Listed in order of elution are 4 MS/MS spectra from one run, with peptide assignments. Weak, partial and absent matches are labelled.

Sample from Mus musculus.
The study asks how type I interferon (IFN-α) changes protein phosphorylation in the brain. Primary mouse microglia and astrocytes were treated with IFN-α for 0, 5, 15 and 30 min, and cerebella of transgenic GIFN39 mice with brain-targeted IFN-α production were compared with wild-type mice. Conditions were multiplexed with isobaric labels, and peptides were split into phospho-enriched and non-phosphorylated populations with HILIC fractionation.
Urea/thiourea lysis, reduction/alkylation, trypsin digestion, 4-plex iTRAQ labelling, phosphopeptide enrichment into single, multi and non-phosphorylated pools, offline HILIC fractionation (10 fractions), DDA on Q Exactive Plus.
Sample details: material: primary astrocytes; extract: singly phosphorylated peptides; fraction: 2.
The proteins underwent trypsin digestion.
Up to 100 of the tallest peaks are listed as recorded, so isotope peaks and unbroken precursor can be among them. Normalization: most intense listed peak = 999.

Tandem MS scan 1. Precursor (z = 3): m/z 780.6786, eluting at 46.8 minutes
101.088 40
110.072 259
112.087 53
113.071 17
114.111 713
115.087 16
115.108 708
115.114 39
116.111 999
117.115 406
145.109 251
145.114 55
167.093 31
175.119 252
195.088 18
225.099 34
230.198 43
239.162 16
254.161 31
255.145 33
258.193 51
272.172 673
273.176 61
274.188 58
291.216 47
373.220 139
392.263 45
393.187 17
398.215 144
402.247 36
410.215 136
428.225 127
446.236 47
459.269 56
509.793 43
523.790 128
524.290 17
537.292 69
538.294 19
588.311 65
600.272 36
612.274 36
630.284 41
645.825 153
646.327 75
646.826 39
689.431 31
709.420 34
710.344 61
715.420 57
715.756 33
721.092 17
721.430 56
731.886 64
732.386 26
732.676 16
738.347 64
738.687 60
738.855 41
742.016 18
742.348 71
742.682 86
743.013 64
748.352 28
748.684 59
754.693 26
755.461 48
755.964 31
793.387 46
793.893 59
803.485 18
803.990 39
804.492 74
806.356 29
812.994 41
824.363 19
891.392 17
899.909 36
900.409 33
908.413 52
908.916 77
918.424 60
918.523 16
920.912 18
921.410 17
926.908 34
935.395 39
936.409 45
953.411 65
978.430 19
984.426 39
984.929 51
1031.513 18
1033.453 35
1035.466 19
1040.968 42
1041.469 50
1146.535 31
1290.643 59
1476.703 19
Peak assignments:
110.072 → immonium H
112.087 → immonium R-NH3
114.111 → tag reporter
115.108 → tag reporter
115.114 → tag reporter
116.111 → tag reporter
117.115 → tag reporter
145.109 → cleaved tag
167.093 → internal GH-CO
175.119 → y1
195.088 → internal GH
225.099 → internal HS
230.198 → a1
254.161 → y2-H2O
255.145 → y2-NH3
258.193 → b1
272.172 → y2
273.176 → y2 13C
373.220 → b2
402.247 → b5(2+)
428.225 → y4-H3PO4
459.269 → b6(2+)
523.790 → b7(2+)
524.290 → b7(2+) 13C
588.311 → b8(2+)
645.825 → b9(2+)
646.327 → b9(2+) 13C
646.826 → b9(2+) 13C2
710.344 → b10(2+)
803.485 → b5
899.909 → y15-H3PO4(2+)
900.409 → y15-H3PO4(2+) 13C
1290.643 → b9
1476.703 → b11
Top candidate: (itraq4)-IDASK(itraq4)NEEDEGHSNSS(ph)PR
Estimated probability: 0.80
Other possibilities: (itraq4)-IDASK(itraq4)NEEDEGHS(ph)NSSPR (0.10)
Protein: Heterogeneous nuclear ribonucleoprotein D0 (Hnrnpd, Q60668)
Precursor neutral mass: 2339.014 Da

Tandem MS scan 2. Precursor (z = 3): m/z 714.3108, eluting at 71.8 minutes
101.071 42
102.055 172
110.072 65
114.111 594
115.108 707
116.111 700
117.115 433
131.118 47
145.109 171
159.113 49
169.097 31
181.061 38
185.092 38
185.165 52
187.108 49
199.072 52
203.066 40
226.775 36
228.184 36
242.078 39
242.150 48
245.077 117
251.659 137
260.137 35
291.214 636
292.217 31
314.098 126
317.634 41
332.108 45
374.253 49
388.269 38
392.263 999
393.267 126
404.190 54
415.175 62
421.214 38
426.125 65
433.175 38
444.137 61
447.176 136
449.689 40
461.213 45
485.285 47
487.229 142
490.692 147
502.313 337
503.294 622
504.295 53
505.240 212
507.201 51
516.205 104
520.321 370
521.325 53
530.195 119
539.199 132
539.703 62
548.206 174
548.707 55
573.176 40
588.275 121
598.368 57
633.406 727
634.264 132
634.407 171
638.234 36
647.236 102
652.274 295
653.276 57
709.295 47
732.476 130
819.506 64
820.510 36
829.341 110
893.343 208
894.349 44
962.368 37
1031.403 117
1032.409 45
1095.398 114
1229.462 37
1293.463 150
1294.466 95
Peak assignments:
101.071 → immonium Q
102.055 → immonium E
114.111 → tag reporter
115.108 → tag reporter
116.111 → tag reporter
117.115 → tag reporter
145.109 → cleaved tag
159.113 → internal SV-CO
169.097 → internal SV-H2O
187.108 → internal SV
203.066 → internal DS
242.150 → internal IQ
245.077 → internal DE
251.659 → y3-H2O(2+)
260.137 → b1
291.214 → y1
292.217 → y1 13C
314.098 → internal SDE-H2O
332.108 → internal SDE
374.253 → y2-H2O
392.263 → y2
393.267 → y2 13C
404.190 → b3
487.229 → b4-H2O
502.313 → y3-H2O
503.294 → y3-NH3
504.295 → y3-NH3 13C
505.240 → b4
520.321 → y3
521.325 → y3 13C
588.275 → b5-CH4SO
633.406 → y4
634.264 → b5-H2O
634.407 → y4 13C
652.274 → b5
653.276 → b5 13C
709.295 → b6
732.476 → y5
819.506 → y6
820.510 → y6 13C
893.343 → b8-H3PO4
894.349 → b8-H3PO4 13C
1095.398 → b10-H3PO4
Top candidate: (itraq4)-DSGTM(ox)GS(ph)DSDESVIQTK(itraq4)
Estimated probability: 0.95
Formula: C76[13C]6H138N21[15N]2O39PS
Calculated mass: 2139.9123 Da
Explained intensity: 78%
Protein: Interferon-induced helicase C domain-containing protein 1 (Ifih1, Q8R5F7)
Precursor neutral mass: 2139.911 Da

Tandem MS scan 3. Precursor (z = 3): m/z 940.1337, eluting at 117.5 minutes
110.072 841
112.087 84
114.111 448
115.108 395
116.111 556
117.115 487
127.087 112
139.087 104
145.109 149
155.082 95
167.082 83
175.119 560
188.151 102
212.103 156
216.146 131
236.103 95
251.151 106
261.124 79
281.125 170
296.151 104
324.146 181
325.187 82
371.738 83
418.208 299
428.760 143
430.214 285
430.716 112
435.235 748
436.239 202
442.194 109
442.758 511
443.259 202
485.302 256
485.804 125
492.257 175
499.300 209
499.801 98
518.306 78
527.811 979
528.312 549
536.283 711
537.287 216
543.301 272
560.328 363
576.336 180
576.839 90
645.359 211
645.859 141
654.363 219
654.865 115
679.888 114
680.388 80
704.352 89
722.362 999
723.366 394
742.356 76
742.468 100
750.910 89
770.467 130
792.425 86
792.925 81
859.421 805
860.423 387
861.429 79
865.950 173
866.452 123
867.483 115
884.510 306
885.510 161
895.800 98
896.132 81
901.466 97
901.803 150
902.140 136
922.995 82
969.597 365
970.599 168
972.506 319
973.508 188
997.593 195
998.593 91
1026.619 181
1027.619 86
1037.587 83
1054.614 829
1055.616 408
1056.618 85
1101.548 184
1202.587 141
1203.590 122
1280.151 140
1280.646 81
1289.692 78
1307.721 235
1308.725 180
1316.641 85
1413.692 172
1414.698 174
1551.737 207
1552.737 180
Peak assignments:
110.072 → immonium H
112.087 → immonium R-NH3
114.111 → tag reporter
115.108 → tag reporter
116.111 → tag reporter
117.115 → tag reporter
127.087 → internal GP-CO
145.109 → cleaved tag
155.082 → internal GP
175.119 → y1
188.151 → a1
212.103 → internal PN
216.146 → b1
251.151 → internal IH
261.124 → internal PY
296.151 → internal HW-CO
324.146 → internal HW
325.187 → internal PIN
418.208 → y3-NH3
430.214 → y6(2+)
430.716 → y6(2+) 13C
435.235 → y3
436.239 → y3 13C
442.194 → internal PNTE
442.758 → b7(2+)
443.259 → b7(2+) 13C
499.300 → b8(2+)
499.801 → b8(2+) 13C
527.811 → b9(2+)
528.312 → b9(2+) 13C
536.283 → y4
537.287 → y4 13C
543.301 → b4-NH3
560.328 → b4
576.336 → b10(2+)
576.839 → b10(2+) 13C
654.363 → b12-H3PO4(2+)
654.865 → b12-H3PO4(2+) 13C
704.352 → y5-H2O
722.362 → y5
723.366 → y5 13C
742.468 → a6
770.467 → b6
859.421 → y6
860.423 → y6 13C
861.429 → y6 13C2
867.483 → b7-NH3
884.510 → b7
885.510 → b7 13C
969.597 → a8
970.599 → a8 13C
972.506 → y7
973.508 → y7 13C
997.593 → b8
998.593 → b8 13C
1026.619 → a9
1027.619 → a9 13C
1037.587 → b9-NH3
1054.614 → b9
1055.616 → b9 13C
1056.618 → b9 13C2
1101.548 → y8
1202.587 → y9
1203.590 → y9 13C
1307.721 → b12-H3PO4
1308.725 → b12-H3PO4 13C
1316.641 → y10
1413.692 → y11
1414.698 → y11 13C
Top candidate: (itraq4)-ATSRPINLGPSS(ph)PNTEIHWTPYR
Estimated probability: 0.85
Other possibilities: (itraq4)-ATSRPINLGPS(ph)SPNTEIHWTPYR (0.10)
Formula: C119[13C]3H189N35[15N]O39P
Calculated mass: 2817.3721 Da
Explained intensity: 83%
Protein: Vinexin (Sorbs3, Q9R1Z8)
Precursor neutral mass: 2817.379 Da

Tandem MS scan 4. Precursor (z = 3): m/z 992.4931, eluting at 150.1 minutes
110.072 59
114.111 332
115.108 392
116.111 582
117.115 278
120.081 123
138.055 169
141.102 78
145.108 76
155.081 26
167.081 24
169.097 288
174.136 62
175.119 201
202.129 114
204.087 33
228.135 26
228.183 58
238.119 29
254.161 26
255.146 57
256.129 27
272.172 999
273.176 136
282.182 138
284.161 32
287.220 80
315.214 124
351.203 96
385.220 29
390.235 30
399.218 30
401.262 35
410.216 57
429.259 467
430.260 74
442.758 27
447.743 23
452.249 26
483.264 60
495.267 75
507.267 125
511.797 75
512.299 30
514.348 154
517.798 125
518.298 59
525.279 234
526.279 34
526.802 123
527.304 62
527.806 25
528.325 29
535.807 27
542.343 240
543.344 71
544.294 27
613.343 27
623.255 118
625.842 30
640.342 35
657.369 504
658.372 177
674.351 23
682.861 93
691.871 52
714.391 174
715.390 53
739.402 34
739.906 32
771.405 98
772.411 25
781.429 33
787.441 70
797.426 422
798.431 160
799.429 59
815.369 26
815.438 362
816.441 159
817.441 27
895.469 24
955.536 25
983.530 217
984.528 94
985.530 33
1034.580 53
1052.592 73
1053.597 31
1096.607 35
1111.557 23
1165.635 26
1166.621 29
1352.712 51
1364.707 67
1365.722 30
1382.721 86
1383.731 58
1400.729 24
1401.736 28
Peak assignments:
114.111 → tag reporter
115.108 → tag reporter
116.111 → tag reporter
117.115 → tag reporter
120.081 → immonium F
141.102 → internal PA-CO
145.108 → cleaved tag
169.097 → internal PA
174.136 → a1
175.119 → y1
202.129 → b1
228.135 → internal LN
238.119 → internal GTP-H2O
254.161 → y2-H2O
255.146 → y2-NH3
256.129 → internal GTP
272.172 → y2
273.176 → y2 13C
282.182 → internal PAL
287.220 → a2
315.214 → b2
401.262 → a3
429.259 → b3
430.260 → b3 13C
442.758 → y7-H3PO4(2+)
514.348 → a4
525.279 → y5-H3PO4
526.279 → y5-H3PO4 13C
526.802 → y9-H3PO4(2+)
527.304 → y9-H3PO4(2+) 13C
527.806 → y9-H3PO4(2+) 13C2
528.325 → internal PASK(itraq4)
542.343 → b4
543.344 → b4 13C
623.255 → y5
640.342 → b5-NH3
657.369 → b5
658.372 → b5 13C
714.391 → b6
715.390 → b6 13C
787.441 → a7
797.426 → b7-H2O
798.431 → b7-H2O 13C
799.429 → b7-H2O 13C2
815.438 → b7
816.441 → b7 13C
817.441 → b7 13C2
955.536 → y8-H3PO4
983.530 → b9
984.528 → b9 13C
985.530 → b9 13C2
1052.592 → y9-H3PO4
1053.597 → y9-H3PO4 13C
1096.607 → b10
1165.635 → b11-H2O
1166.621 → b11-NH3
1400.729 → y13-H3PO4
1401.736 → y13-H3PO4 13C
Top candidate: (itraq4)-GLNLDGTPALST(ph)LGGFSPASK(itraq4)PSS(ph)PR
Estimated probability: 0.45
Other possibilities: (itraq4)-GLNLDGTPALS(ph)TLGGFSPASK(itraq4)PSS(ph)PR (0.40); (itraq4)-GLNLDGTPALSTLGGFS(ph)PASK(itraq4)PSS(ph)PR (0.05)
Protein: Cyclin-L1 (Ccnl1, Q52KE7)
Precursor neutral mass: 2974.457 Da